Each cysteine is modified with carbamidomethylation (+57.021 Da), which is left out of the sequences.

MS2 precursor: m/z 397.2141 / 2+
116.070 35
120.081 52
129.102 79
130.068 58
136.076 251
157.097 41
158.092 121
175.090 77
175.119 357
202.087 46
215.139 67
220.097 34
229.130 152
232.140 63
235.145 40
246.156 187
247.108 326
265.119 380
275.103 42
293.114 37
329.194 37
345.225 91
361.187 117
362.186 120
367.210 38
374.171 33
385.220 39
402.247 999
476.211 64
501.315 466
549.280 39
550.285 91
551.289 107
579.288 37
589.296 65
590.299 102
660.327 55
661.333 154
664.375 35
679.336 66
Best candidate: EYVGVAR (99%)
Theoretical neutral mass: 792.4130 Da
Share of listed intensity explained: 64%
Bond coverage: 6 of 6
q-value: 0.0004
Species: Mycobacterium tuberculosis
Precursor neutral mass: 792.414 Da
What each peak is: [(129.102, "int(VG-CO)"), (136.076, "immonium Y"), (157.097, "int(VG)"), (158.092, "y1-NH3"), (175.119, "y1"), (229.130, "y2-NH3"), (246.156, "y2"), (265.119, "a2"), (275.103, "b2-H2O"), (293.114, "b2"), (345.225, "y3"), (374.171, "b3-H2O"), (385.220, "y4-NH3"), (402.247, "y4"), (501.315, "y5"), (664.375, "y6")]

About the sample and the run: Source species: Mycobacterium tuberculosis H37Rv. Cleavage enzyme: trypsin. Data were collected on Orbitrap Eclipse.